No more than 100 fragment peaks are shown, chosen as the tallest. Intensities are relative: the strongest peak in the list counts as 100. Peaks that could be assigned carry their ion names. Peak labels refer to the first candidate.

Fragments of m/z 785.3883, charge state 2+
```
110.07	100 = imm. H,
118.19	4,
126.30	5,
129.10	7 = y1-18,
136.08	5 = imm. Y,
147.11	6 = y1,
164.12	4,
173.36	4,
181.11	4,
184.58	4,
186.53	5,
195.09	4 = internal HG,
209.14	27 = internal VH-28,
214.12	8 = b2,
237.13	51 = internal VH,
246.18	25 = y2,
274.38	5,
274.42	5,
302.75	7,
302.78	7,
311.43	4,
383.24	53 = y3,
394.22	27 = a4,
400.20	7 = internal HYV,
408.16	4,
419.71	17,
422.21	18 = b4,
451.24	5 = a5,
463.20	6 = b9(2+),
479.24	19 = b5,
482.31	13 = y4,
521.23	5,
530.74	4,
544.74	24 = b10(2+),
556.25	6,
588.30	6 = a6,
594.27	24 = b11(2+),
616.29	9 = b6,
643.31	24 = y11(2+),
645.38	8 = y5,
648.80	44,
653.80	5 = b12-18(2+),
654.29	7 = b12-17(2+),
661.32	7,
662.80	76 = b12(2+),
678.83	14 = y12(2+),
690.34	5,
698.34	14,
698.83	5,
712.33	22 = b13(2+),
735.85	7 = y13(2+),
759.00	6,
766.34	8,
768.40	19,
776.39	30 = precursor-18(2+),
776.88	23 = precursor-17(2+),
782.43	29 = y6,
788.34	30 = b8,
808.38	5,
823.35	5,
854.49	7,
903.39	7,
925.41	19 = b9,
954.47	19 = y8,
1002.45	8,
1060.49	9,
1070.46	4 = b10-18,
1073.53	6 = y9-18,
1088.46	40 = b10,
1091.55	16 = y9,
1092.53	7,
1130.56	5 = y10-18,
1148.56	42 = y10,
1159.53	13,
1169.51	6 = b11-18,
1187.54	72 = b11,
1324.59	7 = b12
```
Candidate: VNAHGHGDHYVHVK
Est. probability: 0.99
Other possibilities: -
Modifications: none | Formula: C69H100N24O19 | Monoisotopic mass: 1568.7597 Da | Precursor mass error: +1.5 ppm | Bonds covered: 12 of 13 | Neutral mass: 1568.762 Da

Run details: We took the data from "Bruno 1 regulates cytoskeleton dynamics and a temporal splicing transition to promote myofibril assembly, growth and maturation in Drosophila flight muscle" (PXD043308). This one is from Drosophila melanogaster. Experimental condition: material: flight muscle. The protein sample was treated with trypsin for digestion. Spectra from Q Exactive HF, fragmentation method HCD.